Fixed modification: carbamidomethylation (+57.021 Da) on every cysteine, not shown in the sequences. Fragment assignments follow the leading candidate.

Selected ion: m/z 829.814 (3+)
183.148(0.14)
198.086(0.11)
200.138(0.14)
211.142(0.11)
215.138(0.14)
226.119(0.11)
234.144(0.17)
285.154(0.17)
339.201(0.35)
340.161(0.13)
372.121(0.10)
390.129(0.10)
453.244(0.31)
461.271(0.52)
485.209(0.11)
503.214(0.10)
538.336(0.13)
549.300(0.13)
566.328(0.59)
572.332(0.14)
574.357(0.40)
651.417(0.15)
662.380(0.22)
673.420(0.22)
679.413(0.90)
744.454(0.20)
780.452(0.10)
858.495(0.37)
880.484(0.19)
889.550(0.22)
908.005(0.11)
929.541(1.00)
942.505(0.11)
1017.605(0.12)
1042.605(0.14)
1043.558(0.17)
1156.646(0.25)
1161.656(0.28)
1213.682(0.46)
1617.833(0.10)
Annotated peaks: 183.148 -> a2; 211.142 -> b2; 226.119 -> internal PQ; 234.144 -> y2; 285.154 -> internal IGN; 339.201 -> b3; 340.161 -> internal PQN; 453.244 -> b4; 461.271 -> y5; 538.336 -> a5; 549.300 -> b5-NH3; 566.328 -> b5; 574.357 -> y6; 651.417 -> a6; 662.380 -> b6-NH3; 673.420 -> y7; 679.413 -> b6; 744.454 -> y8; 858.495 -> y9; 889.550 -> b8; 929.541 -> y10; 1017.605 -> b9; 1156.646 -> y12; 1161.656 -> b11; 1213.682 -> y13
Ranking: {"LPQNLLPIQSGIGNIANAVIGGLSK": "confident"}
Modifications: none | Calculated mass: 2486.4221 Da | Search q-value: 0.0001 | Taxon: Aspergillus brasiliensis | Order not fixed by the main ion series: L1-P2, P7-I8, S10-G11, N14-I15, G21-L23, S24-K25

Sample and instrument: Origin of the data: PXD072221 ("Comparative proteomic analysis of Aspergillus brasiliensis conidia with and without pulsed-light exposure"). This one is from Aspergillus brasiliensis CBS 101740. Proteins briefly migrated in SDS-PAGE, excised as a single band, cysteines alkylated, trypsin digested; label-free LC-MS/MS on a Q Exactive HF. Recorded for this sample: strain: CBS 101740; material: conidia; treatment: untreated control; dose: 0 J/cm2. Cleaved with trypsin. Acquired on Q Exactive HF.